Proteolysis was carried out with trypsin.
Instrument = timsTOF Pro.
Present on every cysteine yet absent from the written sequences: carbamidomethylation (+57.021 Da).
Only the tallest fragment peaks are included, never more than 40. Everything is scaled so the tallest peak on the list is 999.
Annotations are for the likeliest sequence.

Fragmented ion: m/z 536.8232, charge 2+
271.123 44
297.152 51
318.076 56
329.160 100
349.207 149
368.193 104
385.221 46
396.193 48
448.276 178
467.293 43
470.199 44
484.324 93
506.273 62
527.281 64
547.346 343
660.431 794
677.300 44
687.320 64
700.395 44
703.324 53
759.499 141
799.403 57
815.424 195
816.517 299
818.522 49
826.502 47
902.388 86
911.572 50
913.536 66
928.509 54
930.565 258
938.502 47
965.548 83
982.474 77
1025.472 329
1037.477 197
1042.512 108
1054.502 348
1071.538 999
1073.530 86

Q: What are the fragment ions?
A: 349.207 -> y_3 +TTK; 448.276 -> y_4 +V; 547.346 -> y_5 +V; 660.431 -> y_6 +I; 759.499 -> y_7 +V; 816.517 -> y_8 +G; 930.565 -> y_9 +N; 913.536 -> y_9-NH3; 396.193 -> b_5-NH3

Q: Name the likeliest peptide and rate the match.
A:
  AANGVIVVTTK: high, 99%

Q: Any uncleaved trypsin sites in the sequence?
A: Missed cleavages: none.

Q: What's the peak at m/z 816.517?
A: Identity of m/z 816.517: y_8 - the last 8 residues (GVIVVTTK), charge 1+.